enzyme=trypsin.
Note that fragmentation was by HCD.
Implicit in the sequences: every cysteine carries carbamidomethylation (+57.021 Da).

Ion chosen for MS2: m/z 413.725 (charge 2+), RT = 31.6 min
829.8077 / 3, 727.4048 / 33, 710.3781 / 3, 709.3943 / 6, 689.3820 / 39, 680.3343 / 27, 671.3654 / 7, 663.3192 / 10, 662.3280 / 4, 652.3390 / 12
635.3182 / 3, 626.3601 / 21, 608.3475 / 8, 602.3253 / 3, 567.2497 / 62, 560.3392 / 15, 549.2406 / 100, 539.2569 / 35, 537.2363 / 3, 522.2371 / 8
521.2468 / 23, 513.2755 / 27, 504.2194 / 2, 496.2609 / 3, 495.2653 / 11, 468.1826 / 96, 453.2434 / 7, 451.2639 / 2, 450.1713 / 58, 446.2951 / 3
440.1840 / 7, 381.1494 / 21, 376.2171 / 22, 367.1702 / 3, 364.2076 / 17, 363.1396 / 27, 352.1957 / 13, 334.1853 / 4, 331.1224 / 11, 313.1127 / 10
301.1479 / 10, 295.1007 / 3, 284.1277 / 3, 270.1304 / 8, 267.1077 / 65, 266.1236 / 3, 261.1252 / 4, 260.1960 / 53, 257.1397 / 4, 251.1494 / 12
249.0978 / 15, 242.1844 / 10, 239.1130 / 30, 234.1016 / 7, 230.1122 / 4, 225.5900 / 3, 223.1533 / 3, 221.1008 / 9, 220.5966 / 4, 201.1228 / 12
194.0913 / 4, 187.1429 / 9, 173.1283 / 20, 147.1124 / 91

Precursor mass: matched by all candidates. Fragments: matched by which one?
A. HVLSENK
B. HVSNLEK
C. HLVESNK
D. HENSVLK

D fits best.

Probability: 99%
Matched peaks:
b(5)-H2O	549.2406
b(4)	468.1826
y(1)	147.1124
b(2)	267.1077
b(5)	567.2497
b(4)-H2O	450.1713
y(2)	260.1960
y(6)	689.3820
a(5)	539.2569
a(2)	239.1130
b(6)	680.3343
b(3)-H2O	363.1396
b(3)	381.1494
y(5)	560.3392
b(2)-H2O	249.0978
a(6)	652.3390
int ENS	331.1224
y(2)-H2O	242.1844
int NSV	301.1479
int ENS-H2O	313.1127
a(4)	440.1840
y(6)-H2O	671.3654
b(6)-H2O	662.3280
b(5)(2+)	284.1277
b(4)-H2O(2+)	225.5900
y(4)	446.2951
Probably mixed in: VTLHTQK, 2+, precursor 413.74. Ions: b(2) 201.1228, y(3) 376.2171, b(4) 451.2639, y(4) 513.2755, y(5) 626.3601, y(6) 727.4048